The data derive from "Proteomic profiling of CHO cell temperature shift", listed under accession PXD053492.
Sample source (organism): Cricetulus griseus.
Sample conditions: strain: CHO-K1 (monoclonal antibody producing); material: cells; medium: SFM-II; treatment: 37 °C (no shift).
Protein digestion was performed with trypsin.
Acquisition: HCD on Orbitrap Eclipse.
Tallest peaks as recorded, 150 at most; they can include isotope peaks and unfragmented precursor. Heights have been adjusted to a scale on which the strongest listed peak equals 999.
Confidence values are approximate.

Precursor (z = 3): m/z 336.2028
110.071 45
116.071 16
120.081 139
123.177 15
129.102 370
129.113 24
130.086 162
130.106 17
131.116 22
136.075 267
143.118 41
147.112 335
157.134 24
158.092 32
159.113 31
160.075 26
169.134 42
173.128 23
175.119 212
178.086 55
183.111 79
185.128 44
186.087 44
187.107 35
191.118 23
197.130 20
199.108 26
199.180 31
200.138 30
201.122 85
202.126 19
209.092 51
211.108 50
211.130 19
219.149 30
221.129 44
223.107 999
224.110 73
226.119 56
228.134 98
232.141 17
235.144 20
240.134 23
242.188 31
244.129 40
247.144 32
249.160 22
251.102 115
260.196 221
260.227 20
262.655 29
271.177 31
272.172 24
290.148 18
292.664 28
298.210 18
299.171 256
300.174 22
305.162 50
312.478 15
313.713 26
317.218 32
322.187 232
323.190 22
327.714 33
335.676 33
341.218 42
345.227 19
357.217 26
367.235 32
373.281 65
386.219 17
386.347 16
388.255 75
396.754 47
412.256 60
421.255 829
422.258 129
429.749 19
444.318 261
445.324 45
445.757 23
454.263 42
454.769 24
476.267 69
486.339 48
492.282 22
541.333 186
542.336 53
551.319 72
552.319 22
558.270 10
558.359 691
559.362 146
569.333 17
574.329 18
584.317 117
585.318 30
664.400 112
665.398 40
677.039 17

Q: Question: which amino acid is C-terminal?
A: Lysine (K)

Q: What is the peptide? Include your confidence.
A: VDKLYAGLK (0.99)

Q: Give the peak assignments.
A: 147.11 = y1; 260.20 = y2; 317.22 = y3; 159.11 = y3(2+); 388.26 = y4; 551.32 = y5; 664.40 = y6; 396.75 = y7(2+); 454.26 = y8(2+); 129.10 = y1-18; 130.09 = y1-17; 242.19 = y2-18; 187.11 = a2; 136.08 = imm Y; 130.11 = y1-18 M+1; 552.32 = y5 M+1; 665.40 = y6 M+1

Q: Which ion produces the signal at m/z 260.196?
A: m/z 260.196 is labelled y2, which refers to the last 2 residues (LK), charge 1+.

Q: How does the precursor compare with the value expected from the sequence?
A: Calculation gives m/z 336.2026, hence an error of +0.7 ppm.

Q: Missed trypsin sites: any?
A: Yes, 1: after K3.

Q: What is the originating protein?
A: Spectrin beta chain (Sptbn1, A0A8C2QCP7), residues 1676 to 1684 (shared; other genes: 2).